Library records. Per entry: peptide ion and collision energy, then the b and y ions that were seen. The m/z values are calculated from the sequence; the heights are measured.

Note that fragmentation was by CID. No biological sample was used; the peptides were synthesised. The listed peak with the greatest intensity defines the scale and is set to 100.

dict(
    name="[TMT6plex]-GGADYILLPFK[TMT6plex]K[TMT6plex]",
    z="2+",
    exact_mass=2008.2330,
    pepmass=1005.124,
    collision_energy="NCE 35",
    peakList={376.276: (4, "y1"), 415.250: (3, "b3"), 530.277: (44, "b4"), 602.415: (3, "y6++"), 658.957: (1, "y7++"), 693.341: (18, "b5"), 733.534: (6, "y2"), 740.489: (13, "y8++"), 798.002: (1, "y9++"), 806.425: (27, "b6"), 817.490: (6, "b11++"), 862.032: (1, "y11++"), 880.602: (2, "y3"), 919.509: (48, "b7"), 977.655: (100, "y4"), 1032.593: (51, "b8"), 1090.739: (25, "y5"), 1203.823: (24, "y6"), 1276.714: (1, "b10"), 1316.907: (7, "y7"), 1479.970: (33, "y8"), 1594.997: (2, "y9"), 1633.972: (2, "b11")}
)

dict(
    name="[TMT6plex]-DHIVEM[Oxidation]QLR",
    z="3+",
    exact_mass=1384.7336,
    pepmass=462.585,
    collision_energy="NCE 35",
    peakList={175.119: (4, "y1"), 241.632: (10, "b2++"), 282.152: (1, "y4++"), 288.203: (4, "y2"), 298.174: (63, "b3++"), 345.197: (4, "b1"), 346.673: (9, "y5++"), 347.708: (48, "b4++"), 396.208: (25, "y6++"), 412.229: (33, "b5++"), 416.262: (7, "y3"), 452.750: (22, "y7++"), 482.256: (100, "b2"), 485.747: (9, "b6++"), 521.279: (1, "y8++"), 549.776: (9, "b7++"), 563.297: (22, "y4"), 595.340: (31, "b3"), 606.318: (4, "b8++"), 692.340: (76, "y5"), 694.409: (10, "b4"), 791.408: (45, "y6")}
)

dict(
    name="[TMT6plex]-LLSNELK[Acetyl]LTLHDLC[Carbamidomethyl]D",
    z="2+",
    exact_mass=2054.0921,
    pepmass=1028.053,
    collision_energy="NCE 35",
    peakList={343.254: (5, "b1"), 456.338: (4, "b2"), 522.186: (1, "y4"), 535.326: (7, "b7++"), 543.370: (2, "b3"), 591.868: (2, "b8++"), 642.392: (5, "b9++"), 657.413: (6, "b4"), 659.245: (24, "y5"), 698.934: (1, "b10++"), 756.872: (1, "y12++"), 767.464: (21, "b11++"), 772.329: (10, "y6"), 786.456: (15, "b5"), 800.388: (2, "y13++"), 824.977: (100, "b12++"), 856.930: (6, "y14++"), 873.377: (14, "y7"), 881.519: (69, "b13++"), 899.540: (18, "b6"), 961.535: (37, "b14++"), 986.461: (12, "y8"), 1069.646: (32, "b7"), 1156.567: (6, "y9"), 1182.729: (34, "b8"), 1269.651: (4, "y10"), 1283.777: (18, "b9"), 1396.861: (9, "b10"), 1512.736: (1, "y12"), 1533.920: (2, "b11"), 1599.768: (3, "y13"), 1712.852: (1, "y14")}
)

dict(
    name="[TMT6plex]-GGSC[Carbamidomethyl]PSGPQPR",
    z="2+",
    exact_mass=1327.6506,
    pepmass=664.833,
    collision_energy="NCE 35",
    peakList={272.172: (12, "y2"), 287.192: (10, "b1"), 344.213: (7, "b2"), 400.230: (2, "y3"), 431.245: (13, "b3"), 449.714: (2, "y8++"), 497.283: (11, "y4"), 521.740: (1, "y10++"), 554.305: (19, "y5"), 591.276: (67, "b4"), 641.337: (10, "y6"), 688.329: (3, "b5"), 738.389: (69, "y7"), 775.361: (43, "b6"), 832.382: (51, "b7"), 898.420: (16, "y8"), 929.435: (6, "b8"), 985.452: (9, "y9"), 1042.474: (16, "y10"), 1057.493: (100, "b9"), 1154.546: (11, "b10")}
)

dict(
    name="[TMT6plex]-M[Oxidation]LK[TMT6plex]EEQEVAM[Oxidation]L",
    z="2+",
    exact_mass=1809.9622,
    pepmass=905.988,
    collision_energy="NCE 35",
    peakList={681.871: (27, "b7++"), 717.889: (9, "y10++"), 731.405: (91, "b8++"), 766.923: (100, "b9++"), 840.441: (100, "b10++")}
)